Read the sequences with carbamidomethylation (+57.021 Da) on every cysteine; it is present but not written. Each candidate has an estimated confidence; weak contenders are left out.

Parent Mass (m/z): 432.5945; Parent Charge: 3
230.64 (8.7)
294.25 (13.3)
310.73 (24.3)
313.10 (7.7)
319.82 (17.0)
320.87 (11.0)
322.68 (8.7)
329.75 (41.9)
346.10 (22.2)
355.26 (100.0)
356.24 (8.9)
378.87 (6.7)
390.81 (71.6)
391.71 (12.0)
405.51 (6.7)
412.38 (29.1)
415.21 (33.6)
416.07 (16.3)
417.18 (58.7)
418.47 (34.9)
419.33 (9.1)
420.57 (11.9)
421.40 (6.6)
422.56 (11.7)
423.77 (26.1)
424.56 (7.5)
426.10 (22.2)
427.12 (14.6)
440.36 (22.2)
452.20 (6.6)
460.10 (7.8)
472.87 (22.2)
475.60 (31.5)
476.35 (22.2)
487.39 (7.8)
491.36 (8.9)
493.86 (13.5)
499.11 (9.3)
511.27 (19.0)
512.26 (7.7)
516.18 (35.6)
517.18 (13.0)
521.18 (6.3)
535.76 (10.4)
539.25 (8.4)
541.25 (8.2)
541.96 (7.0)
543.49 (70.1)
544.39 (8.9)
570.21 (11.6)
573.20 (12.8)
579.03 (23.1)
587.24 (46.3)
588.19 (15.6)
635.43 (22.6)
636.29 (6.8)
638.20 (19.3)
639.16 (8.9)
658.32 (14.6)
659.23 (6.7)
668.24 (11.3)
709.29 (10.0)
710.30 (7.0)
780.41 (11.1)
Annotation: y3 +AQK at 346.10; y4 +A at 417.18; y5 +V at 516.18; y6 +A at 587.24; y6++ at 294.25; y7 +A at 658.32; y7++ at 329.75; y9++ +SV at 422.56; b5 at 452.20; b6 +S at 539.25; b7 +V at 638.20; b7++ at 319.82; b8 +A at 709.29; b8++ at 355.26; b9 +A at 780.41; b9++ at 390.81; b10++ +V at 440.36; b11++ +A at 475.60; y6-NH3 at 570.21; b6-H2O at 521.18; b7-H2O++ at 310.73; b12++ or a6 at 511.27; y5 isotope at 517.18; y6 isotope at 588.19; b7 isotope at 639.16; y7 isotope at 659.23
Possible identities:
1) PGLLASVAAVAAQK: confident, 99%
Elemental formula: C58H102N16O17
Monoisotopic mass: 1294.7609 Da
Precursor error: +0.6 ppm

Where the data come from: Sample details: material: liver. Protease for the digest: trypsin. The experiment used CID for fragmentation. Low-resolution MS/MS; allow 0.5 m/z on fragment masses.